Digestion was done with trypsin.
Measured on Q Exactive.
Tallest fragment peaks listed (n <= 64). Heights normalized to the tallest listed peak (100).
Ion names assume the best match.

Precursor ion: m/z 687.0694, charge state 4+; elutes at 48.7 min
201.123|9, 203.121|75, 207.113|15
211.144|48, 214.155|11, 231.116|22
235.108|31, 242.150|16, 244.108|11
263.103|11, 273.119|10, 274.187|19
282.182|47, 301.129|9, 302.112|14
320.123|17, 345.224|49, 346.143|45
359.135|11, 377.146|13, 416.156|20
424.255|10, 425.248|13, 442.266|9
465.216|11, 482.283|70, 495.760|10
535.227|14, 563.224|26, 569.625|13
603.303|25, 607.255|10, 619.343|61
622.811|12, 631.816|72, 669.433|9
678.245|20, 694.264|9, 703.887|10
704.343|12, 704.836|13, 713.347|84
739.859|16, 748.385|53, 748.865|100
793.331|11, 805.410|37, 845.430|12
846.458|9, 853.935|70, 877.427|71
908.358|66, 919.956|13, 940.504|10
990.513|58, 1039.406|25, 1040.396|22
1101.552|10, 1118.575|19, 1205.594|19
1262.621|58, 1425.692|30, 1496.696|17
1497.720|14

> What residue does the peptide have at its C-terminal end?
R, that is, arginine.

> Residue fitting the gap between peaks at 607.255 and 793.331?
Peak-to-peak difference 186.076; matches tryptophan (W), residue mass 186.079.

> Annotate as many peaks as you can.
274.187 (y2 +VR); 345.224 (y3 +A); 482.283 (y4 +H); 619.343 (y5 +H); 748.385 (y6 +E); 877.427 (y7 +E); 990.513 (y8 +L); 495.760 (y8 2+); 1118.575 (y9 +Q); 1205.594 (y10 +S); 603.303 (y10 2+); 1262.621 (y11 +G); 631.816 (y11 2+); 1425.692 (y12 +Y); 713.347 (y12 2+); 748.865 (y13 2+ +A); 805.410 (y14 2+ +L); 853.935 (y15 2+ +P); 569.625 (y15 3+); 231.116 (b2 +MV); 346.143 (b3 +D); 607.255 (b6 +FGG); 793.331 (b7 +W); 908.358 (b8 +D); 1039.406 (b9 +M); 1101.552 (y9-NH3); 622.811 (y11-H2O 2+); 704.343 (y12-H2O 2+); 704.836 (y12-NH3 2+); 739.859 (y13-H2O 2+); 203.121 (a2); 207.113 (int AY-CO); 211.144 (int PL); 214.155 (int QL-CO); 235.108 (int AY); 242.150 (int QL); 244.108 (int GW); 263.103 (int DF); 273.119 (int GSQ); 282.182 (int PLA); 301.129 (int GGW); 302.112 (int WD); 320.123 (int DFG); 359.135 (int GWD); 377.146 (int DFGG); 416.156 (int GGWD)

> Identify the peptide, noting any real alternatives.
MVDFGGWDMPLAYGSQLEEHHAVR
Certainty: 0.99

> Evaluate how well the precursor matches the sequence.
theoretical_mz=687.0692; error=+0.3 ppm.

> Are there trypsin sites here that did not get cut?
No.

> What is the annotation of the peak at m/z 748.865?
The ion at m/z 748.865 is y13 2+, corresponding to the last 13 residues (AYGSQLEEHHAVR), charge 2+.

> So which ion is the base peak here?
m/z 748.865 is due to y13 2+, that is, the last 13 residues (AYGSQLEEHHAVR), charge 2+.